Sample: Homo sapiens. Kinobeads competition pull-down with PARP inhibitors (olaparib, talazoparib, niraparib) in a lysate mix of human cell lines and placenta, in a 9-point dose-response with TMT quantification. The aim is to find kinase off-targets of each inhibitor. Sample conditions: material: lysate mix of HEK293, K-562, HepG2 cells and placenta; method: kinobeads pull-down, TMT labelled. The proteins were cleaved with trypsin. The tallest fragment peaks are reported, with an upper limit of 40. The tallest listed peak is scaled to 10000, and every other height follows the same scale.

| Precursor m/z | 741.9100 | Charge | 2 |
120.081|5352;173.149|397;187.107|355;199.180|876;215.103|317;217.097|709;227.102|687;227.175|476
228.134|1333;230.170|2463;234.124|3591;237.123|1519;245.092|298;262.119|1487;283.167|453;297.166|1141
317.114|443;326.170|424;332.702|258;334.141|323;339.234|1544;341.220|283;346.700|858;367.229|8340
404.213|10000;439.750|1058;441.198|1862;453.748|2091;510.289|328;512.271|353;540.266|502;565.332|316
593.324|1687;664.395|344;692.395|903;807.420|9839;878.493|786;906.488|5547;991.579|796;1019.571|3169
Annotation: 120.081 (imm. F); 187.107 (VD-CO internal); 199.180 (LI-CO internal); 215.103 (VD internal); 227.102 (PE internal); 227.175 (LI internal); 228.134 (IN internal); 230.170 (whole tag); 234.124 (NF-CO internal); 237.123 (y2+); 262.119 (NF internal); 326.170 (PEV internal); 334.141 (y3-NH3+); 339.234 (a1+); 341.220 (LIN internal); 367.229 (b1+); 404.213 (b5++); 441.198 (PEVD internal); 453.748 (b6++); 510.289 (b7++); 540.266 (PEVDV internal); 565.332 (a3+); 593.324 (b3+); 664.395 (a4+); 692.395 (b4+); 807.420 (b5+); 878.493 (a6+); 906.488 (b6+); 991.579 (a7+); 1019.571 (b7+)
Proposed peptide: [+229.1629]-HPEVDVLINFA
How sure: firm
Modifications: a TMT 6/10/11-plex tag on the N-terminus
Formula: C66[13C]4H108N15[15N]O19
Calculated mass: 1481.8081 Da
Mass error: -1.8 ppm
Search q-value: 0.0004
Precursor neutral mass: 1481.805 Da
Specificity: one end was not made by the enzyme